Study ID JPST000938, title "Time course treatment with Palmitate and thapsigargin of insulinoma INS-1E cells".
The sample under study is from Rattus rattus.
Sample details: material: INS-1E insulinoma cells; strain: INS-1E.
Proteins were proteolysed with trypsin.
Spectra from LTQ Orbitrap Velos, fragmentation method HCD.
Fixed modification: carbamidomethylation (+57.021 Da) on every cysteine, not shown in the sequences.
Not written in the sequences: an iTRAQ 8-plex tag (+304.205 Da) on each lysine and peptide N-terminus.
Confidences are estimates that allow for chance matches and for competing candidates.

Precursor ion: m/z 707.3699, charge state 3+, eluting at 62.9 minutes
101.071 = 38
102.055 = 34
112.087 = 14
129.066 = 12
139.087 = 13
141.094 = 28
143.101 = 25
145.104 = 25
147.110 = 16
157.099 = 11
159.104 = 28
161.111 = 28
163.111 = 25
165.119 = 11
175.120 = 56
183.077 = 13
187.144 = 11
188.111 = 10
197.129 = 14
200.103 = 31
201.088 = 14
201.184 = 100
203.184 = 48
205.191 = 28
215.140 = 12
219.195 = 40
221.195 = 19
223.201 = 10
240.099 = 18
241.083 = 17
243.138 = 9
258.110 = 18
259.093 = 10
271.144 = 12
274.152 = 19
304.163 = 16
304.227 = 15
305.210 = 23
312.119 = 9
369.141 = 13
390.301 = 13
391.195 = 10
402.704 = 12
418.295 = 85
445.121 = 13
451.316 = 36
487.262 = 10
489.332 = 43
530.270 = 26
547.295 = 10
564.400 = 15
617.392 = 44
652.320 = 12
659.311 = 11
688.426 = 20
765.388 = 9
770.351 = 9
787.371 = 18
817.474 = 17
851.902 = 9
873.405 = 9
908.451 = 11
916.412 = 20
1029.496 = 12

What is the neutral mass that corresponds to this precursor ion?
Evaluating 3 × (m/z − 1.00728) gives 2119.088 Da.

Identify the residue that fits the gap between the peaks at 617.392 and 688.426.
The separation is 71.034, consistent with alanine (A) at residue mass 71.037.

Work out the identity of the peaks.
418.30,b1
175.12,y1
617.39,b3
489.33,b2
101.07,Q immonium
102.06,E immonium
530.27,y4-NH3
305.21,whole tag
916.41,y7-NH3
688.43,b4
274.15,y4(2+)
787.37,y6-NH3
817.47,b5
304.16,y2
112.09,R-NH3 immonium
390.30,a1
1029.50,y8-NH3
652.32,y10(2+)
271.14,internal AQA
402.70,y6(2+)
659.31,y5-NH3
547.30,y4
851.90,y14(2+)

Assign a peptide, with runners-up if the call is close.
LAQAEEQLEQESRER
Confidence: 99%
Other candidates: none in contention

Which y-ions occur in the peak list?
y1, y2, y4, y6, y10 and y14.